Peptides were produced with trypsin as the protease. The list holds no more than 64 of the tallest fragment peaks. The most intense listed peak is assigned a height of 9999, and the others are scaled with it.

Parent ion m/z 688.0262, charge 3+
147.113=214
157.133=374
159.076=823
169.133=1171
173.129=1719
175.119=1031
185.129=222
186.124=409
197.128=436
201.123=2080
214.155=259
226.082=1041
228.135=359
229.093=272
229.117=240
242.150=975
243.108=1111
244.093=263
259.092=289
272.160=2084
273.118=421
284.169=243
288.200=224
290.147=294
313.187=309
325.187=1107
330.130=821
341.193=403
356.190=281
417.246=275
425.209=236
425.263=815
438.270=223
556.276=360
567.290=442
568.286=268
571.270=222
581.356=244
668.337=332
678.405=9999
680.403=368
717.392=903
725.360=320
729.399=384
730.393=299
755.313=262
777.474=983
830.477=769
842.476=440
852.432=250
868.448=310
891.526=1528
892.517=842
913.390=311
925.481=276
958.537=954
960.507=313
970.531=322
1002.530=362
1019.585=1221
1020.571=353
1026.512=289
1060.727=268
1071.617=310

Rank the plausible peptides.
SANQSIEEALQNVPGVHIR (confidence 99%)

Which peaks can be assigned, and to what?
678.405 [y6+] | 891.526 [y8+] | 1019.585 [y9+] | 175.119 [y1+] | 777.474 [y7+] | 159.076 [b2+] | 330.130 [int(EEA)] | 425.263 [y3+] | 273.118 [b3+] | 913.390 [b9-NH3+] | 313.187 [int(ALQ)] | 356.190 [int(LQN)] | 581.356 [y5+] | 288.200 [y2+]

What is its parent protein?
Ligand-gated channel (DD776_03745, A0A496JCD6, Helicobacter pylori), residues 64 to 82; it is shared, with other genes numbering 31.

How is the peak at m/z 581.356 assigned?
The annotation at m/z 581.356 is y5+, which stands for the last 5 residues (GVHIR), charge 1+.